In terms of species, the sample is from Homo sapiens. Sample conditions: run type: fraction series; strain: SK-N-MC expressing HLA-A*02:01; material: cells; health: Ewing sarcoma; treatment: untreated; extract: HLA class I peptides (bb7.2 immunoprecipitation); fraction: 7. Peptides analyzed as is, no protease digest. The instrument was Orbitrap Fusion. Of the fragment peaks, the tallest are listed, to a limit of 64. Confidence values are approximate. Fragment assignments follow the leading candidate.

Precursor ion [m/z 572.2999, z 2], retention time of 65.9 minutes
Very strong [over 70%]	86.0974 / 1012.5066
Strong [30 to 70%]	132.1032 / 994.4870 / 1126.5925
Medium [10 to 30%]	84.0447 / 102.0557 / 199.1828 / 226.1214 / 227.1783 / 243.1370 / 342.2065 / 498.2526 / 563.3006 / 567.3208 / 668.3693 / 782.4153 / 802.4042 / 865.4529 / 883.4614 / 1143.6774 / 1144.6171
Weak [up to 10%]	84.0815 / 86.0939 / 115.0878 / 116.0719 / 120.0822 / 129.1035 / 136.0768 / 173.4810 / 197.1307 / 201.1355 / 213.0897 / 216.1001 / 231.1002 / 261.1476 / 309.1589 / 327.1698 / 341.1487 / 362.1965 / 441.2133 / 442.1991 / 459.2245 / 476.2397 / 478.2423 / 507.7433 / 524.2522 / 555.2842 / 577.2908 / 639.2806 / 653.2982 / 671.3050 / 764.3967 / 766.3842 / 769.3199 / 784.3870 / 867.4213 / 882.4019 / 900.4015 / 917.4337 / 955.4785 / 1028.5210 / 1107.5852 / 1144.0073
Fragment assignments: {"imm(E-H2O)": 84.04, "imm(L/I)": 86.10, "imm(E)": 102.06, "y1": 132.10, "a2": 199.18, "internal DP": 213.09, "internal TN": 216.10, "internal PQ": 226.12, "b2": 227.18, "internal TE": 231.10, "y2-H2O": 243.14, "y2": 261.15, "internal PQT-H2O": 309.16, "internal PQT": 327.17, "internal DPQ": 341.15, "b3": 342.21, "y3": 362.20, "internal PQTN": 441.21, "internal DPQT": 442.20, "y4": 476.24, "parent-H2O++": 563.30, "b5": 567.32, "y5": 577.29, "b6": 668.37, "internal PQTNTE": 671.31, "b7-H2O": 764.40, "b7": 782.42, "y7-H2O": 784.39, "y7": 802.40, "b8-H2O": 865.45, "b8": 883.46, "y8-NH3": 900.40, "y8": 917.43, "b9-H2O": 994.49, "b9": 1012.51}
Assignment: LLDPQTNTEI
Estimated probability: 99%
Chemical formula: C49H82N12O19; Monoisotopic mass: 1142.5819 Da; Precursor mass error: +2.9 ppm; Explained intensity: 71%; Bond coverage: 7 of 9; Source protein: Rab GTPase-activating protein 1 (RABGAP1, Q9Y3P9); Protein's organism: Homo sapiens; Observed mass: 1142.585 Da; Residues whose order the peaks leave open: P4-Q5